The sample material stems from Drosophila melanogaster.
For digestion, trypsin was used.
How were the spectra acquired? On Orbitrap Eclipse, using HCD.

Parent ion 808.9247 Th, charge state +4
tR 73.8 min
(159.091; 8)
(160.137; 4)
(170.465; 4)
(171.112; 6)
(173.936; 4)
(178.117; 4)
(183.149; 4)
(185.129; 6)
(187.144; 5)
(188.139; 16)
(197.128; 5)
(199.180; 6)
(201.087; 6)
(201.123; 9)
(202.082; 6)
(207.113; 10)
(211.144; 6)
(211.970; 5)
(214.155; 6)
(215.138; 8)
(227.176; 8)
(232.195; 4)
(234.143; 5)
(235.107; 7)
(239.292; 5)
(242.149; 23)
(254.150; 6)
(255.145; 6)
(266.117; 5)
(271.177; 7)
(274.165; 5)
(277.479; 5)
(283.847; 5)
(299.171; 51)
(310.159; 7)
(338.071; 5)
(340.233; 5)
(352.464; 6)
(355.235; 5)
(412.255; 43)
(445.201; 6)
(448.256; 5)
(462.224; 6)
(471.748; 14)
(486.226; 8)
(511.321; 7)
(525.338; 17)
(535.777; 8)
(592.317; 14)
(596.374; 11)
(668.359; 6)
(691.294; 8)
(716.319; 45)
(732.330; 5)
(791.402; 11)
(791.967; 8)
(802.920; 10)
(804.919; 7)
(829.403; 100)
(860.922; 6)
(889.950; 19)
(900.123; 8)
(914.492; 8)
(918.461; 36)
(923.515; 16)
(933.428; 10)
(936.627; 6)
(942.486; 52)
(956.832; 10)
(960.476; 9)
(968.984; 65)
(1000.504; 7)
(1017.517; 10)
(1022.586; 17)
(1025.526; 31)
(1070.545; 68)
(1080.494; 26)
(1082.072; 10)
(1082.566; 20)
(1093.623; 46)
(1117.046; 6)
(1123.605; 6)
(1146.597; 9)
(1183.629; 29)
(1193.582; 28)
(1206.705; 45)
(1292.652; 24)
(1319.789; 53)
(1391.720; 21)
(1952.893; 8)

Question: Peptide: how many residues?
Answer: Length: 28 residues.

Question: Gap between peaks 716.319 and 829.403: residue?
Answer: The residue matching the gap of 113.084 is leucine or isoleucine (L/I), residue mass 113.084.

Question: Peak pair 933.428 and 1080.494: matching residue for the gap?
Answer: A gap of 147.066 fits phenylalanine (F), residue mass 147.068.

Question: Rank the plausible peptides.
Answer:
1. RVDDTELIQLLTGSSNVVVLFNKNNC[Carbamidomethyl]QR - 99%

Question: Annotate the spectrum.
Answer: 829.403 b7 | 1070.545 b9 | 968.984 y17++ | 942.486 b8 | 716.319 b6 | 412.255 internal-NVVV | 918.461 y16++ | 1025.526 y18++ | 1183.629 b10 | 1193.582 y9 | 1080.494 y8 | 1292.652 y10 | 242.149 internal-IQ | 1391.720 y11 | 1082.566 y19++ isotope | 889.950 y15++ | 592.317 b10++ | 471.748 b8++ | 802.920 y13++ | 933.428 y7 | 1082.072 y19++ | 960.476 y17-NH3++ | 215.138 internal-LT | 914.492 a8 | 691.294 y5 | 486.226 b4 | 535.777 b9++ | 227.176 internal-LI | 235.107 b4-NH3++ | 214.155 internal-IQ-CO | 202.082 internal-SN | 199.180 internal-LI-CO | 355.235 internal-LIQ | 197.128 internal-LT-H2O | 187.144 internal-LT-CO

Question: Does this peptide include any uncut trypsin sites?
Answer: It contains 2, located after R1 and K23.

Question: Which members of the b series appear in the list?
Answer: b4, b6, b7, b8, b9 and b10.

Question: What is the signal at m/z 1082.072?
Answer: m/z 1082.072 is identified as y19++, representing the last 19 residues (LLTGSSNVVVLFNKNNCQR), charge 2+.